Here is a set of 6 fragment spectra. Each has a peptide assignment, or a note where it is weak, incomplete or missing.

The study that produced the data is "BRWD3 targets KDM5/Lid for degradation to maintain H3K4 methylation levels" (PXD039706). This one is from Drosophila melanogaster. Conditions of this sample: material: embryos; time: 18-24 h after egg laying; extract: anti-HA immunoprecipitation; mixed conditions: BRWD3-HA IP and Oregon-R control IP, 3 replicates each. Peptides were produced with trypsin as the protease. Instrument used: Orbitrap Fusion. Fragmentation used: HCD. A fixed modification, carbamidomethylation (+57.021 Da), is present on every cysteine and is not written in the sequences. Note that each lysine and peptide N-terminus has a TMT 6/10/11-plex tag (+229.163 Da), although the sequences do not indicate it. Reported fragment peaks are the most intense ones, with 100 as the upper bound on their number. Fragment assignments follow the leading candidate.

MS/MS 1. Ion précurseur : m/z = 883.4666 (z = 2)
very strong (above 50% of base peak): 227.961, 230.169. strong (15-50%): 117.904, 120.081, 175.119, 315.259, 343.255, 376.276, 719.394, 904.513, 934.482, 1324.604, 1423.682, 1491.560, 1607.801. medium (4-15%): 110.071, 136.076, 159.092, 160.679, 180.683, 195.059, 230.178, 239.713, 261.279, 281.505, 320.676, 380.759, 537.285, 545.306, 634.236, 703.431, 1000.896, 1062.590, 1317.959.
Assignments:
mz,ion
175.119,y1
545.306,y4
1324.604,y10
1423.682,y11
343.255,b1
703.431,b4
904.513,b6
315.259,a1
120.081,imm F
159.092,imm W
230.169,intact tag
Peptide candidates:
1) LVNFSNWMEQLR - 90%
Modified residues: only the fixed ones
Precursor error: +0.1 ppm

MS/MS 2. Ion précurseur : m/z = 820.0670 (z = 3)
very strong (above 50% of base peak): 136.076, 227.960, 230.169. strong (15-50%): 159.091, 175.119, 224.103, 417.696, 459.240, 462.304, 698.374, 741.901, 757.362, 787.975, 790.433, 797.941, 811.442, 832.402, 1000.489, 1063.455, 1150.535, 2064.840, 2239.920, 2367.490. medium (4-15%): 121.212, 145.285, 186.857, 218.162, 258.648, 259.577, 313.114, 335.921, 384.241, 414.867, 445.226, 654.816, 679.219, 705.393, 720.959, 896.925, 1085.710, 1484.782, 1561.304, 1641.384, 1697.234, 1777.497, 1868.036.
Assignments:
mz,ion
175.119,y1
698.374,y9^2
1000.489,y13^2
459.240,b2
1063.455,b6
832.402,b9^2
896.925,b10^2
136.076,imm Y
230.169,intact tag
Peptide candidates:
1) NDYYYDKENELYSQR - 50%
2) something unlisted - 50%

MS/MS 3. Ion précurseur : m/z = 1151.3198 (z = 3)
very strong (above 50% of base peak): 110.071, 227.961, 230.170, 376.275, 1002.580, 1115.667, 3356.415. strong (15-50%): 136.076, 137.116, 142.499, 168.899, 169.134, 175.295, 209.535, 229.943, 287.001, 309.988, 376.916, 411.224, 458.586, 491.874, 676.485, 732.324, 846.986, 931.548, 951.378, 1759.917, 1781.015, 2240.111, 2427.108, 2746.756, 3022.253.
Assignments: no assignments
Peptide candidates: unidentified

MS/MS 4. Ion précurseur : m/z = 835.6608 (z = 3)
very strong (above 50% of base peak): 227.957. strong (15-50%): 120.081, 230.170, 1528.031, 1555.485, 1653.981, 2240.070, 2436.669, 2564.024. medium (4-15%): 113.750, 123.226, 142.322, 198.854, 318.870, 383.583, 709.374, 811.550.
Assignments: no assignments
Peptide candidates: no confident match

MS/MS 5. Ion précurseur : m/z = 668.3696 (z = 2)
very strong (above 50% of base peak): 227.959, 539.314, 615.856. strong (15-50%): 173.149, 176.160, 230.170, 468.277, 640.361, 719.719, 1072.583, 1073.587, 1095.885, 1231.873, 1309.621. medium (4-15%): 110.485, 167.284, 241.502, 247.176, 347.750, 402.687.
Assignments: no assignments
Peptide candidates: no reliable match

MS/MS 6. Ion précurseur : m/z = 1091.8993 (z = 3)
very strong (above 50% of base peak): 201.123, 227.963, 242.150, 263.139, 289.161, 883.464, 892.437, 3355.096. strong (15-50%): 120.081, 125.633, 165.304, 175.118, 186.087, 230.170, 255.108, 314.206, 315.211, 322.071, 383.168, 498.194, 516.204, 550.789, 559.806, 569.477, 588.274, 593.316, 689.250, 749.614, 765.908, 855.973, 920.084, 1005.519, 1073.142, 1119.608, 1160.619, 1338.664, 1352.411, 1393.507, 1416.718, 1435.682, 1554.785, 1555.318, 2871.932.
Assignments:
mz,ion
175.118,y1
289.161,y2
588.274,y5
883.464,y8
1416.718,y13
593.316,b3
892.437,b6
1005.519,b7
120.081,imm F
230.170,intact tag
Peptide candidates:
1) TFDNGQILLNNAVDIGEALYPVVSPDNR - 90%
Modified residues: only the fixed ones
Precursor error: -3.6 ppm